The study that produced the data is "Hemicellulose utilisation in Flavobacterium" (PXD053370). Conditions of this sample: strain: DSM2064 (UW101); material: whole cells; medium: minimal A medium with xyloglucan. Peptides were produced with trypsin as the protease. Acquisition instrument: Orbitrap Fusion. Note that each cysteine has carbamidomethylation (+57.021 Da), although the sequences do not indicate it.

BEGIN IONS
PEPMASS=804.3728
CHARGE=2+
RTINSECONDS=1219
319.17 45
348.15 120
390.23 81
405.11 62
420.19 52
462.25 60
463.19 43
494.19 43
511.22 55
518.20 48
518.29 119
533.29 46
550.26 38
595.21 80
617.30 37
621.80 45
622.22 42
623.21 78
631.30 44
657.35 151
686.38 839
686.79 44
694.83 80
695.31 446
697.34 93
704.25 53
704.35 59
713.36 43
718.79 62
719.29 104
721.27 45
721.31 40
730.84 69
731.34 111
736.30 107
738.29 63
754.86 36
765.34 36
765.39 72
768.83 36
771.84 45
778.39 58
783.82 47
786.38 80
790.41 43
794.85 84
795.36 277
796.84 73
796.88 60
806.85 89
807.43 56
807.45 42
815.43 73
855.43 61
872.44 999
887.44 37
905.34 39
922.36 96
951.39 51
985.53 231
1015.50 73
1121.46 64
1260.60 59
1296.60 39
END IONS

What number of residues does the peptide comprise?
15 residues in total.

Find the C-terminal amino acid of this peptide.
Residue: lysine (K).

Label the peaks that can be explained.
{"b_3": 348.15, "y_4": 390.23, "int. EN[Deamidated]C": 405.11, "y_5": 518.29, "a_5": 595.21, "y_12-H2O²⁺": 621.80, "b_5": 623.21, "y_7": 686.38, "y_13-NH3²⁺": 686.79, "y_13²⁺": 695.31, "y_14²⁺": 730.84, "y_14²⁺ isotope": 731.34, "b_6": 736.30, "parent-H2O²⁺": 795.36, "y_8": 815.43, "y_9-NH3": 855.43, "y_9": 872.44, "b_8-NH3": 905.34, "b_8": 922.36, "y_10": 985.53, "y_12": 1260.60}

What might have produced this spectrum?
FAEN[Deamidated]CIGEPAQTAAK
Assignment confidence: 0.99
Other contenders: n/a